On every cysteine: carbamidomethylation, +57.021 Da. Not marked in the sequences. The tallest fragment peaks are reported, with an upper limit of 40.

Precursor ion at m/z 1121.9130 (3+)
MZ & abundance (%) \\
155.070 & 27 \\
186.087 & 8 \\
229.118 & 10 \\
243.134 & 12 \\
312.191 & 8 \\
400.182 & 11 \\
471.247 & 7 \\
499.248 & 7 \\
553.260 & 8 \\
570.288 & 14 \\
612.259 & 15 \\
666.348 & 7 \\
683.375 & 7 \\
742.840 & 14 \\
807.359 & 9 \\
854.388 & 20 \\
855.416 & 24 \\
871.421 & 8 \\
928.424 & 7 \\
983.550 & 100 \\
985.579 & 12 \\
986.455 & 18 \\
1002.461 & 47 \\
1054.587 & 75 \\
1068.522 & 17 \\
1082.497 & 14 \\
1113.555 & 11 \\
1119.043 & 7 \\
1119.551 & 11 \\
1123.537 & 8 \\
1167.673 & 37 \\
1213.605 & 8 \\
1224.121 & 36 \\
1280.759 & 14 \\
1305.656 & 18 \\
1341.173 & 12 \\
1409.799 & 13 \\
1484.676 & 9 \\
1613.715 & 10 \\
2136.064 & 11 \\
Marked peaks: 229.118 = internal-VE | 243.134 = internal-EL | 312.191 = a3 | 471.247 = internal-VELE | 612.259 = internal-PGDNVE | 871.421 = b8 | 983.550 = y9 | 1002.461 = b9 | 1054.587 = y10 | 1167.673 = y11 | 1280.759 = y12 | 1409.799 = y13 | 1484.676 = b14 | 1613.715 = b15
Ranked matches:
* LPEGVEM[Oxidation]VMPGDNVELEVELIAPVALEEGLR (75%)
* LPEGVEMVM[Oxidation]PGDNVELEVELIAPVALEEGLR (15%)
The doubt is over which residue is modified.
Source protein: Elongation factor Tu (tufA, O66429) | Protein positions: 355-385 | Organism: Aquifex aeolicus
Another precursor seems to contribute: ANVDVAIAYPITPQSETMHLVGDLYAQGYVK (3+), giving 186.087 = b2 | 400.182 = b4 | 499.248 = b5 | 570.288 = b6 | 683.375 = b7 | 1113.555 = y10

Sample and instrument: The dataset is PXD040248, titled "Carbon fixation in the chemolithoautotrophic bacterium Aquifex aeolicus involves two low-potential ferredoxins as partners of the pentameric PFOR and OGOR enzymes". Sample: Aquifex aeolicus. The sample: strain: VF5; material: cells; medium: SME mineral medium with thiosulfate under H2/CO2; time: late exponential phase; extract: total protein extract (5% SDS), S-Trap digestion. The proteins had been digested by trypsin. The mass spectrometer used was Q Exactive, with HCD as the fragmentation method.